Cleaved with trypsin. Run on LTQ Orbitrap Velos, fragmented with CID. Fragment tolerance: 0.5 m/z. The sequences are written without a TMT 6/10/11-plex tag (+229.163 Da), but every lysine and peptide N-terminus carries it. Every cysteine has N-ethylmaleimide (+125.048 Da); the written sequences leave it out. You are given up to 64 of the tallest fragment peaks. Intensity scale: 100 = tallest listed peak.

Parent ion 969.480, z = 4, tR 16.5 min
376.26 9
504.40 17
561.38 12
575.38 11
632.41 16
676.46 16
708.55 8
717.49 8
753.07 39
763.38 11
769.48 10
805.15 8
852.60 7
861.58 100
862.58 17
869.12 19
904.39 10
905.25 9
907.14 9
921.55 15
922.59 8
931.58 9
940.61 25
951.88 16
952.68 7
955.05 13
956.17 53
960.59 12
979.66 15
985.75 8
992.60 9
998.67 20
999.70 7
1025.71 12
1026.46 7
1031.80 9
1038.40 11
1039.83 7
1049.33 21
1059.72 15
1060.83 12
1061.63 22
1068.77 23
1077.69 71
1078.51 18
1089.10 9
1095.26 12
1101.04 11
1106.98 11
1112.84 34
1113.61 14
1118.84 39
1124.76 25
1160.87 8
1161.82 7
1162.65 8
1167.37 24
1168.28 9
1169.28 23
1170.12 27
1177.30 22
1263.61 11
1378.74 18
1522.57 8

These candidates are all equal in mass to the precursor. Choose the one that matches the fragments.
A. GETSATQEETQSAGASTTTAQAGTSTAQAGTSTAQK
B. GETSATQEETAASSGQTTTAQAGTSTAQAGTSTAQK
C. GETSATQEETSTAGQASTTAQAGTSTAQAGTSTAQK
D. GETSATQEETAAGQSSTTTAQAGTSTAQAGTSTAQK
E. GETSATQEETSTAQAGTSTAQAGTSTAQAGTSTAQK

Answer: E
Counting the matched b and y ions gives 14 for A, 14 for B, 17 for C, 14 for D and 20 for E.

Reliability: 99%
Peaks accounted for: 861.58 (b15^2), 1077.69 (y21^2), 1112.84 (y22^2), 1177.30 (y23^2), 1049.33 (y20^2), 998.67 (y19^2), 869.12 (y16^2), 504.40 (y2), 676.46 (y4), 921.55 (y7), 955.05 (y18^2), 1025.71 (b19-18^2), 1263.61 (b10), 575.38 (y3), 763.38 (y5), 769.48 (y14^2), 376.26 (y1), 992.60 (y8), 1162.65 (b9), 922.59 (y7 M+1), 1522.57 (b13), 805.15 (y15^2)